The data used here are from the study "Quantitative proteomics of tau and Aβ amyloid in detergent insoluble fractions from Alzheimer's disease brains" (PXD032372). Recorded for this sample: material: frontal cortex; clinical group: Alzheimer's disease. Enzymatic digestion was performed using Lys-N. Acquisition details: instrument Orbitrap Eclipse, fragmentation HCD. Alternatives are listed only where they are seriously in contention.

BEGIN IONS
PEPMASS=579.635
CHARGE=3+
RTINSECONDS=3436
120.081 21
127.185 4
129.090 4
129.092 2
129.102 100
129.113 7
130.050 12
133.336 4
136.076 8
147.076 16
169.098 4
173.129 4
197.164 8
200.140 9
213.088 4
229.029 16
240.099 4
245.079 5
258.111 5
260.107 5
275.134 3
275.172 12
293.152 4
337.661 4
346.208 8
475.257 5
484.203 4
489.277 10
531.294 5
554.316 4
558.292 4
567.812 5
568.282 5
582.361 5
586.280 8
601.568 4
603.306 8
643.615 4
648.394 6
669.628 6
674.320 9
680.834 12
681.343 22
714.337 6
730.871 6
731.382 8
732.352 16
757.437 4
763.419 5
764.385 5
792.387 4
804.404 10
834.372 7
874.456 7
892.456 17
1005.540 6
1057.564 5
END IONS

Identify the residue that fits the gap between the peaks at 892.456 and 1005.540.
It works out to 113.084, which fits leucine or isoleucine (L/I) (residue mass 113.084).

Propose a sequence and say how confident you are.
KIKMFDELEQEAKQ - 99%

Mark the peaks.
{"120.08": "imm. F", "892.46": "b7", "147.08": "y1", "732.35": "y6", "275.17": "y2", "130.05": "y1-NH3", "603.31": "y5", "346.21": "y3", "586.28": "y5-NH3", "874.46": "b7-H2O", "714.34": "y6-H2O", "648.39": "b5", "1005.54": "b8", "475.26": "y4", "763.42": "b6", "293.15": "y5-H2O++"}

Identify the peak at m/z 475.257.
The peak at m/z 475.257 is the ion y4, which here means the last 4 residues (EAKQ), charge 1+.